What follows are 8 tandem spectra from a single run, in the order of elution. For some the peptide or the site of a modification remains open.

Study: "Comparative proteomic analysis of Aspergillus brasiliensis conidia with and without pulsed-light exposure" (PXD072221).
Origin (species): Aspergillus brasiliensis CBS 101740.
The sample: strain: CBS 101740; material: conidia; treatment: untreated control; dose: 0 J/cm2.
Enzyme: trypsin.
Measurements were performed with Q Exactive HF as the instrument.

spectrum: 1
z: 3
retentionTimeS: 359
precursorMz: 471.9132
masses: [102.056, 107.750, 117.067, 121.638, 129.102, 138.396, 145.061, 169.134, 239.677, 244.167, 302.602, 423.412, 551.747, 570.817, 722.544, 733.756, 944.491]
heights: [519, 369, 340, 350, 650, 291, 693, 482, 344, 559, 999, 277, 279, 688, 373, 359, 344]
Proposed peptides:
1) SGEPVDDKDVKPK (prob. 90%)
Modifications: none
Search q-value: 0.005
Source protein: Fatty acid synthase subunit alpha (ASPBRDRAFT_205359, A0A1L9UUG5)
Observed mass: 1412.718 Da
Residues the ladder does not order: S1-G2, P4-V5, D6-K11, P12-K13
Interpreted peaks: {"102.056": "imm E", "117.067": "a2", "129.102": "y1-H2O", "145.061": "b2", "244.167": "y2", "570.817": "y10++", "944.491": "y8"}

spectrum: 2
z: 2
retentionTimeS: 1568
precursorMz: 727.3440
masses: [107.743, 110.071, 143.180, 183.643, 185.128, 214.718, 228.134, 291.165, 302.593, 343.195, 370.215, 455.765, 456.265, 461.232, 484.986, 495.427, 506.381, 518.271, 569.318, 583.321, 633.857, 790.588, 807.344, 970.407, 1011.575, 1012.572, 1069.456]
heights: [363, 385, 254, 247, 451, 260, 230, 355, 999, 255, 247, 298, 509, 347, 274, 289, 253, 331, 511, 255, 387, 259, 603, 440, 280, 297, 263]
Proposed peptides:
1) ALAEVYGSSDGQEK (prob. 90%)
Modifications: none
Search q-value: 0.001
Source protein: Catalase-peroxidase (katG, A0A1L9UU10)
Observed mass: 1452.673 Da
Residues the ladder does not order: A1-L2, A3-V5, G7-D10, G11-K14
Interpreted peaks: {"185.128": "b2", "461.232": "y4", "807.344": "y8", "970.407": "y9"}

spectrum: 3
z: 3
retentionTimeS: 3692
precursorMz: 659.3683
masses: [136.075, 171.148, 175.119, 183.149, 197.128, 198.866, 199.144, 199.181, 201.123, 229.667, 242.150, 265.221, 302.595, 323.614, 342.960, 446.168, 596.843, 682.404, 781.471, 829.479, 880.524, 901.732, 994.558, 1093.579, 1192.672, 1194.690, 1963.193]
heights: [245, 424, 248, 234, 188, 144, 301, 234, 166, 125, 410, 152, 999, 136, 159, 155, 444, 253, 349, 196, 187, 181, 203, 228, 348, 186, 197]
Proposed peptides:
1) GALIEVSNPTNVVSHGLLR (prob. 90%)
Modifications: none
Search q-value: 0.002
Source protein: Carrier domain-containing protein (ASPBRDRAFT_145702, A0A1L9UYG6)
Observed mass: 1975.083 Da
Residues the ladder does not order: G1-L3, I4-N8, P9-N11, S14-L18
Interpreted peaks: {"175.119": "y1", "242.150": "b3", "596.843": "y11++", "682.404": "y6", "781.471": "y7", "880.524": "y8", "1192.672": "y11"}

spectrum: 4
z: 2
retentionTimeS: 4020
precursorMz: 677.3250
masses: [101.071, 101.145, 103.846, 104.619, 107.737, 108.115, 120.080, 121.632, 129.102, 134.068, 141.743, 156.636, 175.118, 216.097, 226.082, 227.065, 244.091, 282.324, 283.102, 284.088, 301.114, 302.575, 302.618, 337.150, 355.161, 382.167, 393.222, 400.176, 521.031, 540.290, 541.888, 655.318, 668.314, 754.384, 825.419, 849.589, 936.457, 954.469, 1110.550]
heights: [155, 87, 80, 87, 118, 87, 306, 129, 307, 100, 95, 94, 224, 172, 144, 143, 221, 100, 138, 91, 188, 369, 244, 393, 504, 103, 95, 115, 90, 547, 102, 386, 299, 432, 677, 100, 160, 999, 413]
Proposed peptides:
1) QDGVEAVDFFAR (prob. 99%)
Modifications: none
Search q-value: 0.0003
Source protein: alcohol dehydrogenase (ASPBRDRAFT_58052, A0A1L9UAX2)
Observed mass: 1352.635 Da
Residues the ladder does not order: Q1-D2, F10-A11
Interpreted peaks: {"101.071": "a1", "120.080": "imm F", "175.118": "y1", "216.097": "a2", "226.082": "b2-H2O", "227.065": "b2-NH3", "244.091": "b2", "283.102": "b3-H2O", "284.088": "b3-NH3", "301.114": "b3", "382.167": "b4-H2O", "393.222": "y3", "400.176": "b4", "540.290": "y4", "655.318": "y5", "668.314": "parent-H2O++", "754.384": "y6", "825.419": "y7", "936.457": "y8-H2O", "954.469": "y8", "1110.550": "y10"}

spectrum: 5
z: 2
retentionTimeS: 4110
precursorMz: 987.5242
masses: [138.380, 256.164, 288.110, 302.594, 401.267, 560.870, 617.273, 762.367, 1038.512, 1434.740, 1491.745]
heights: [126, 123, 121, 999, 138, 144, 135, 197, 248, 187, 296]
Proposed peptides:
1) GVVVGAGPDALYIASSNDIR (prob. 90%)
Modifications: none
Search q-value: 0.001
Source protein: Nucleoporin Nup159/Nup146 N-terminal domain-containing protein (ASPBRDRAFT_111806, A0A1L9V1Y5)
Observed mass: 1973.034 Da
Residues the ladder does not order: G1-V3, V4-A6, G7-L11, Y12-I13, A14-R20
Interpreted peaks: {"256.164": "b3", "762.367": "y7", "1038.512": "y9", "1491.745": "y14"}

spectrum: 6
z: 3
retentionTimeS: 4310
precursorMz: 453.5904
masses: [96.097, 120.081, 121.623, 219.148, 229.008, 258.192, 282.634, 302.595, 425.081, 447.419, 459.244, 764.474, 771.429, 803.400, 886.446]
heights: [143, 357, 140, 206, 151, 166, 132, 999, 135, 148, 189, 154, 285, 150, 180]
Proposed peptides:
1) VFLLDQALHFR (prob. 90%)
Modifications: none
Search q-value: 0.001
Source protein: Vacuolar import/degradation Vid27 C-terminal domain-containing protein (ASPBRDRAFT_126357, A0A1L9UK61)
Observed mass: 1357.749 Da
Residues the ladder does not order: V1-L4, Q6-L8, H9-R11
Interpreted peaks: {"120.081": "imm F", "219.148": "a2", "459.244": "y3", "771.429": "y6", "886.446": "y7"}

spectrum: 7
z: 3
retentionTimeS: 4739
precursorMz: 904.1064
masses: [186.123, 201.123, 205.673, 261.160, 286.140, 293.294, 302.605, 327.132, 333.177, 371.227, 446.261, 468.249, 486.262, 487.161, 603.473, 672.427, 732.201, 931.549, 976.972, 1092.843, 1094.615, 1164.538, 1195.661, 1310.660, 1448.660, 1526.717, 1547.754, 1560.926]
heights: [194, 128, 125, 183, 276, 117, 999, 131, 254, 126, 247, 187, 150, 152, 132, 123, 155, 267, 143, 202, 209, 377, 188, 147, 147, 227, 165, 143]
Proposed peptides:
1) VADLSIC(+57.02)PDNVGC(+57.02)NTYSTALLIGEK (prob. 90%)
Modifications: carbamidomethylation on C7 and carbamidomethylation on C13
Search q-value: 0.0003
Source protein: Glucose-methanol-choline oxidoreductase N-terminal domain-containing protein (ASPBRDRAFT_197368, A0A1L9UG76)
Observed mass: 2709.297 Da
Residues the ladder does not order: V1-D3, L4-S5, I6-N14, S17-A19, G23-K25
Interpreted peaks: {"286.140": "b3", "327.132": "int. PDN", "333.177": "y3", "446.261": "y4", "468.249": "b5-H2O", "486.262": "b5", "487.161": "int. C(+57.02)PDN", "672.427": "y6", "931.549": "y9", "1094.615": "y10", "1195.661": "y11"}

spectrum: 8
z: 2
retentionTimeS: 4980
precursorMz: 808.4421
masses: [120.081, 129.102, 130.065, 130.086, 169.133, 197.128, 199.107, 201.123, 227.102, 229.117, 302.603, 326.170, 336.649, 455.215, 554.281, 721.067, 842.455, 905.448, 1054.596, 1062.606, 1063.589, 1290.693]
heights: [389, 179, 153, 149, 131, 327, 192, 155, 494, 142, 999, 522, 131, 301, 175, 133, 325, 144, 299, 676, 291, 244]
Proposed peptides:
1) VPEVEPIWTSIFAK (prob. 60%)
Observed mass: 1614.870 Da
Interpreted peaks: {"120.081": "imm F", "129.102": "y1-H2O", "130.086": "y1-NH3", "169.133": "a2", "197.128": "b2", "199.107": "int. PE-CO", "201.123": "y2-NH3", "227.102": "int. PE", "229.117": "int. EV", "326.170": "b3", "455.215": "int. PEVE", "554.281": "b5"}